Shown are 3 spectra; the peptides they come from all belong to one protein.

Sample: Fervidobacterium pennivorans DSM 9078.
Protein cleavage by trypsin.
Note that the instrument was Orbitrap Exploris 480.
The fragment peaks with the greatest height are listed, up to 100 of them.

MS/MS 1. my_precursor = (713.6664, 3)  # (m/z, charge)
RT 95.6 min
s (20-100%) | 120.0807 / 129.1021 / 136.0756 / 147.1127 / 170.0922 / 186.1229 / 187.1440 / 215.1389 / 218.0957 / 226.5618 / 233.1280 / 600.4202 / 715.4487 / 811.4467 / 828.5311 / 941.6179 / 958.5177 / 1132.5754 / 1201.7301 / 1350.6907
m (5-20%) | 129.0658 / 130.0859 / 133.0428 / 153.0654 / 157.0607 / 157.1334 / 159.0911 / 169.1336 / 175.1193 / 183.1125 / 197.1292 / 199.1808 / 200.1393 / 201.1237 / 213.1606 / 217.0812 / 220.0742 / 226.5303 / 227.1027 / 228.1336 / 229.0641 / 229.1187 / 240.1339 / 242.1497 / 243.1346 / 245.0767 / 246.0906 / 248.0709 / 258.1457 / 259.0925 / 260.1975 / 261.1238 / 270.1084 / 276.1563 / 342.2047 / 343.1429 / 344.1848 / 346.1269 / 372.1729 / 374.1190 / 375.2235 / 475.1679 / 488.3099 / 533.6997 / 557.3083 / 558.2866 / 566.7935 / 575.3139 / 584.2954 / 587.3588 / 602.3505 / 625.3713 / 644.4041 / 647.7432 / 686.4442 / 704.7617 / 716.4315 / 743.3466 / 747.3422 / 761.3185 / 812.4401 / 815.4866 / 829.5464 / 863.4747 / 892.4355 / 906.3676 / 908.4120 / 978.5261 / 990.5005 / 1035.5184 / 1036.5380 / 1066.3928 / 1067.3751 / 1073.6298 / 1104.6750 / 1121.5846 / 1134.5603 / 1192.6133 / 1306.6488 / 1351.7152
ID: NMTDEELNAYFWHLVEK 99%
Ion assignments: imm(F) = 120.0807; imm(Y) = 136.0756; y(1)-H2O = 129.1021; a(2) = 218.0957; y(1) = 147.1127; y(7) = 958.5177; y(6) = 811.4467; b(2) = 246.0906; y(8) = 1121.5846; y(10) = 1306.6488; imm(W) = 159.0911; y(3) = 375.2235; y(5) = 625.3713; y(1)-NH3 = 130.0859; y(9) = 1192.6133; int. DEE = 374.1190; y(2)-H2O = 258.1457; b(2)-NH3 = 229.0641; int. TDEE = 475.1679; y(4) = 488.3099; int. TDE = 346.1269; int. LVE = 342.2047; int. FWHL = 584.2954; y(2) = 276.1563

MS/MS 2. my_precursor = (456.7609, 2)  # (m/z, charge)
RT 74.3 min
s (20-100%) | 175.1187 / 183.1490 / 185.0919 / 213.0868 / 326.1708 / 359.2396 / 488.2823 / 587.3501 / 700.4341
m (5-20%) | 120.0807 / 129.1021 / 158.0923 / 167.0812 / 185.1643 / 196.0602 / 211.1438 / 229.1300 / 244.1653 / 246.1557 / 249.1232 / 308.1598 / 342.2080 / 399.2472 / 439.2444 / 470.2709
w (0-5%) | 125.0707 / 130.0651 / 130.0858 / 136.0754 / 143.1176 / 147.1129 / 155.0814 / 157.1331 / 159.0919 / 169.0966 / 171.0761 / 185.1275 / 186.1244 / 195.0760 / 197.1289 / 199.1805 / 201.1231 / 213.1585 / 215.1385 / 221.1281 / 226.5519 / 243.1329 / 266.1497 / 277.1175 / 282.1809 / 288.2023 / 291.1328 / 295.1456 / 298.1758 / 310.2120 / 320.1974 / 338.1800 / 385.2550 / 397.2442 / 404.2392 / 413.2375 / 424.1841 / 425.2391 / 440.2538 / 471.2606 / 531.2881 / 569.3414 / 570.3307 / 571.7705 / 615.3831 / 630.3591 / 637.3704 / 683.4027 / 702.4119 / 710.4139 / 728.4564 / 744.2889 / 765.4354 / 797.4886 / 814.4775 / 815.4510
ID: DPLVELAR 99%
Ion assignments: y(5) = 587.3501; y(4) = 488.2823; y(6) = 700.4341; a(2) = 185.0919; b(2) = 213.0868; b(3) = 326.1708; y(1) = 175.1187; int. PL-CO = 183.1490; y(3) = 359.2396; int. PL = 211.1438; int. LV-CO = 185.1643; y(7)++ = 399.2472; y(2)-NH3 = 229.1300; y(2) = 246.1557; y(4)-H2O = 470.2709; b(3)-H2O = 308.1598; y(1)-NH3 = 158.0923; int. LV = 213.1585; b(4) = 425.2391; int. EL-CO = 215.1385; y(4)-NH3 = 471.2606; int. LA = 185.1275; int. EL = 243.1329; b(2)-H2O = 195.0760; a(3) = 298.1758; y(7) = 797.4886; int. LA-CO = 157.1331; a(4) = 397.2442; int. PLV = 310.2120; y(5)-H2O = 569.3414; int. VELA = 413.2375; y(6)-NH3 = 683.4027

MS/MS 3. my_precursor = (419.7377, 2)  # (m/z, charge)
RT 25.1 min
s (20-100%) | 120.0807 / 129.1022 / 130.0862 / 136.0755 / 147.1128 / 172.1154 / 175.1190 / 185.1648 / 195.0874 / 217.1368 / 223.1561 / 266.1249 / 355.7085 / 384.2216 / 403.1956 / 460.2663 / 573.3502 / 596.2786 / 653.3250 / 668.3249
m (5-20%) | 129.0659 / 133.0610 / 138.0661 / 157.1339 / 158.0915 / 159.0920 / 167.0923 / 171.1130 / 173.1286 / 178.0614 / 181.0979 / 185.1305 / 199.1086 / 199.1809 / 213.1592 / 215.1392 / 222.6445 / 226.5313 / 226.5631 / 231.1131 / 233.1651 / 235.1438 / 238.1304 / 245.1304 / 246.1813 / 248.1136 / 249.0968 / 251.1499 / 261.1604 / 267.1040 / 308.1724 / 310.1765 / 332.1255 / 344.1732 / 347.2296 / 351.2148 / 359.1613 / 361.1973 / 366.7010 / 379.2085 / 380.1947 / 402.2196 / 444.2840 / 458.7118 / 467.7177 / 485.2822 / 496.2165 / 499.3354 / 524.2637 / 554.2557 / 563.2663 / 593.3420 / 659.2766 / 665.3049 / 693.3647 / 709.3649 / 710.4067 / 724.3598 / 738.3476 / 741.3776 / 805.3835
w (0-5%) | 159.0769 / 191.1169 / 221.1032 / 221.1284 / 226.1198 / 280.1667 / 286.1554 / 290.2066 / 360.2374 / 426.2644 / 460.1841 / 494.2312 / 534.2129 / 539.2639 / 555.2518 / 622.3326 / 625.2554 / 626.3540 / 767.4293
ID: AGHIVWR 99%
Ion assignments: y(4) = 573.3502; y(3) = 460.2663; b(3) = 266.1249; y(5)++ = 355.7085; y(1) = 175.1190; y(6)++ = 384.2216; y(2)-NH3 = 344.1732; y(2) = 361.1973; b(3)-H2O = 248.1136; y(1)-NH3 = 158.0915; b(4) = 379.2085; y(5) = 710.4067; a(4) = 351.2148; imm(W) = 159.0920; b(2) = 129.0659; a(3) = 238.1304; int. GHI = 308.1724; y(6) = 767.4293

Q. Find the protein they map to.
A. D-ornithine 4,5-aminomutase S subunit (Ferpe_1993, H9UEU8).

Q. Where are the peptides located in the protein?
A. NMTDEELNAYFWHLVEK (17-33), DPLVELAR (36-43), AGHIVWR (82-88).

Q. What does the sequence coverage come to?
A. In residues: 32 of 124, or 26%.